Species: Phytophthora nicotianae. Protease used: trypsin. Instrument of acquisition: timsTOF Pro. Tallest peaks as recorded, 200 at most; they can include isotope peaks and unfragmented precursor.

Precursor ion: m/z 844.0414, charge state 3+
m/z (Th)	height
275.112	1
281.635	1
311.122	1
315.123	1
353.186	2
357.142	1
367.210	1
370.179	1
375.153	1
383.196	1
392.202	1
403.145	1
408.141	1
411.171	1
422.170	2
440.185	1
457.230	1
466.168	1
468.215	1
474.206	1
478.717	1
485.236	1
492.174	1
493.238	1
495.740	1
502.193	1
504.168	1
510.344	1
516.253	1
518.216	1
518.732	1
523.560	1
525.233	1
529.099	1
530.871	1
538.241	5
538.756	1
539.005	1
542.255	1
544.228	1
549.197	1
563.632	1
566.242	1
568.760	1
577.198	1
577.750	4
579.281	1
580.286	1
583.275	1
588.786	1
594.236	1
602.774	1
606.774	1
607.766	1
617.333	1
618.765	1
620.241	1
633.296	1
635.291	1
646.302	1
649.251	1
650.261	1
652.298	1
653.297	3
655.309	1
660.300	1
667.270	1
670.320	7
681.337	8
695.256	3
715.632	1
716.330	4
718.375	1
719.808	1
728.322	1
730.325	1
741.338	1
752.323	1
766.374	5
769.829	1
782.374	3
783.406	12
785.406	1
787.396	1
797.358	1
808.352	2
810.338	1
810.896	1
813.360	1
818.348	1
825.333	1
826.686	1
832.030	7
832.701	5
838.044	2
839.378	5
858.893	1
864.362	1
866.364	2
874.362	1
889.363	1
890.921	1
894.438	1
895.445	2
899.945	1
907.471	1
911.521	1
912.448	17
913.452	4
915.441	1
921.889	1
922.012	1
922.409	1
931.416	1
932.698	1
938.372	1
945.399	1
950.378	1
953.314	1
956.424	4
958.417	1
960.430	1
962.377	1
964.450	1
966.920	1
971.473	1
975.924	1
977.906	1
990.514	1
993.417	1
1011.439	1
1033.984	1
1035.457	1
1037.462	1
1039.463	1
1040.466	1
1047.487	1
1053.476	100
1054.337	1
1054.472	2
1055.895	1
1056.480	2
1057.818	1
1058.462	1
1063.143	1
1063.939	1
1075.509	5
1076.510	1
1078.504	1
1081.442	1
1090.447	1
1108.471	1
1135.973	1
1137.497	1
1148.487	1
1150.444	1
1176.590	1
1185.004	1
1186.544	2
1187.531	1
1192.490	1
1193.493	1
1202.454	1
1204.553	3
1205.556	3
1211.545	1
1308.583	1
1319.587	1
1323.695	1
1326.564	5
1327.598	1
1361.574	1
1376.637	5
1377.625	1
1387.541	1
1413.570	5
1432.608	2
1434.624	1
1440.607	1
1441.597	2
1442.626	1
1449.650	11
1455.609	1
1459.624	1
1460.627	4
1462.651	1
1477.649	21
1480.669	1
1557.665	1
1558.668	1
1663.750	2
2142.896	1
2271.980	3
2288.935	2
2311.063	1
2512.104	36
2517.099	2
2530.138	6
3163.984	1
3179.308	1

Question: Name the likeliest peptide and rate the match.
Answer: QLQDGQIEYEDGTPC(pam)TTSQM(ox)AK 90%

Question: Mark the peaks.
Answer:
- y5-H2O(2+), 281.635
- b3-NH3, 353.186
- EDGT internal, 403.145
- YED internal, 408.141
- b4-NH3, 468.215
- TPC(pam)T internal, 474.206
- y8(2+), 478.717
- b4, 485.236
- y9-NH3(2+), 518.732
- b5-NH3, 525.233
- b5, 542.255
- y10-H2O(2+), 568.760
- y5, 580.286
- y6-CH4SO, 617.333
- b6-NH3, 653.297
- b6, 670.320
- y7-CH4SO, 718.375
- b7-NH3, 766.374
- y7, 782.374
- b7, 783.406
- precursor-H2O(3+), 838.044
- y15(2+), 874.362
- b8-H2O, 894.438
- b8, 912.448
- b8+i, 913.452
- y8, 956.424
- y9-H2O, 1035.457
- y9, 1053.476
- y9+i, 1054.472
- b9, 1075.509
- b9+i, 1076.510
- y20-H2O(2+), 1135.973
- y10-NH3, 1137.497
- b10-H2O, 1186.544
- b10-NH3, 1187.531
- b10, 1204.553
- b10+i, 1205.556
- y11, 1211.545
- b11, 1319.587
- y12, 1326.564
- a13, 1449.650
- y13, 1455.609
- b13-H2O, 1459.624
- b13-NH3, 1460.627
- b13, 1477.649
- b14-NH3, 1557.665
- b14-NH3+i, 1558.668
- y19-H2O, 2142.896

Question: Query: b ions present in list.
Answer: b4, b5, b6, b7, b8, b9, b10, b11 and b13.

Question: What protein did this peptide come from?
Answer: Cytochrome c1 (AM587_10009228, A0A0W8CW94), residues 221 to 242; it is shared, with other genes numbering 3.

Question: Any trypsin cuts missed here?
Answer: No missed cleavages.

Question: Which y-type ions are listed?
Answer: y5, y7, y8, y9, y11, y12, y13 and y15.